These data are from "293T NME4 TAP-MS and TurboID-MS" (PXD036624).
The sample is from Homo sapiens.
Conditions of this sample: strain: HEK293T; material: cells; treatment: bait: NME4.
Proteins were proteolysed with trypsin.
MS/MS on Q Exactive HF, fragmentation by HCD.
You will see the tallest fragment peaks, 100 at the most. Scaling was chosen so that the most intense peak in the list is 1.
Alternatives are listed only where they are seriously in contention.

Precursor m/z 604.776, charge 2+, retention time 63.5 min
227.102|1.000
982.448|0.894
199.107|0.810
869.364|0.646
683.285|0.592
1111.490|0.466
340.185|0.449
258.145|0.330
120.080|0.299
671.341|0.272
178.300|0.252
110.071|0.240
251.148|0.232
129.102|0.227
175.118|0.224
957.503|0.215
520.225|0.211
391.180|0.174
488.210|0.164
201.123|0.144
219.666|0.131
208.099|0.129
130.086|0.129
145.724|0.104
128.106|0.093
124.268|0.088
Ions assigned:
mz,ion
391.180,y3 +DEK
520.225,y4 +E
683.285,y5 +Y
869.364,y6 +W
982.448,y7 +L
1111.490,y8 +E
227.102,b2 +PE
340.185,b3 +L
129.102,y1-H2O
130.086,y1-NH3
258.145,y2-H2O
199.107,a2
Best match: PELWYEDEK
Confidence: very strong, 99%
Mods: none; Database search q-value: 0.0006; Taxon: Homo sapiens; Precursor neutral mass: 1207.537 Da; Termini: one end was not made by the enzyme